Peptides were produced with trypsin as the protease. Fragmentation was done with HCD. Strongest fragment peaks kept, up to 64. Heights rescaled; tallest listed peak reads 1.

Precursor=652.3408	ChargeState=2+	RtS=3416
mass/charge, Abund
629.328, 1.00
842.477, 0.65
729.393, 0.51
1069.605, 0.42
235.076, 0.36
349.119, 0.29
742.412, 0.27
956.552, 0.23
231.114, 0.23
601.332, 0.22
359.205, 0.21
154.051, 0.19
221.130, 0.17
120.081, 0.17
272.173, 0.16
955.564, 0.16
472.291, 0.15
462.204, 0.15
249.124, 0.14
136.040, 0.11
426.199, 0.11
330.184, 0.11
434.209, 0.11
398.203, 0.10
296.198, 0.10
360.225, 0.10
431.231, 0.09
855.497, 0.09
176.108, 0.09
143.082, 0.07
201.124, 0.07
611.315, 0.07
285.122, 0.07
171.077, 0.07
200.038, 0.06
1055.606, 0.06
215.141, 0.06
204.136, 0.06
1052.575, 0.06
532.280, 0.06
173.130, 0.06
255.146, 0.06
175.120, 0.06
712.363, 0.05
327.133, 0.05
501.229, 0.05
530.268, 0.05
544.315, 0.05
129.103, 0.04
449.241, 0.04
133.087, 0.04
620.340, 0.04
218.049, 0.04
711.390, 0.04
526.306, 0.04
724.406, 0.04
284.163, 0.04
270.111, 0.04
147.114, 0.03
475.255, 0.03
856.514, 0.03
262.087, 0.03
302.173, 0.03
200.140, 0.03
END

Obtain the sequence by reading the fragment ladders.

Precursor: m/z 652.3408; charge: 2+; neutral mass: 1302.667 Da.

Reading the y ions from the C-terminus, with water plus a proton (19.018) as the start:
y1 175.120: +156.102 = R
y2 272.173: +97.053 = P
y3 359.205: +87.032 = S
y4 472.291: +113.086 = L/I
y5 601.332: +129.041 = E
y6 729.393: +128.061 = Q
y7 842.477: +113.084 = L/I
y8 955.564: +113.087 = L/I
y9 1069.605: +114.041 = N
Intact peptide (MH+) less the final y ion: 234.07 = a gap that could be C + M, or M(+15.99) + S

The b series goes from the N-terminus, and its starting value is a proton (1.007):
b2 235.076: +234.069 = a gap that could be C + M, or M(+15.99) + S
b3 349.119: +114.043 = N
b4 462.204: +113.085 = L/I

The steps fix <gap 234.069>NLLQELSPR, where a mass stands for residues that they leave open. Leu and Ile weigh the same, so both are written L.

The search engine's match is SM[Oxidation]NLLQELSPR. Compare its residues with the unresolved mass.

- SM[Oxidation]: calculated 234.067, observed 234.069
Whole peptide: calculated 1302.660 Da, measured 1302.667.

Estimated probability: 0.99
Ions assigned:
| m/z | ion |
|---|---|
| 171.077 | b2-CH4SO |
| 173.130 | LS-CO internal |
| 175.120 | y1 |
| 201.124 | LS internal |
| 235.076 | b2 |
| 255.146 | y2-NH3 |
| 262.087 | M[Oxidation]N internal |
| 272.173 | y2 |
| 285.122 | b3-CH4SO |
| 349.119 | b3 |
| 359.205 | y3 |
| 398.203 | b4-CH4SO |
| 434.209 | a4 |
| 462.204 | b4 |
| 472.291 | y4 |
| 526.306 | y9-H2O++ |
| 601.332 | y5 |
| 620.340 | precursor-CH4SO++ |
| 712.363 | y6-NH3 |
| 729.393 | y6 |
| 842.477 | y7 |
| 955.564 | y8 |
| 1052.575 | y9-NH3 |
| 1069.605 | y9 |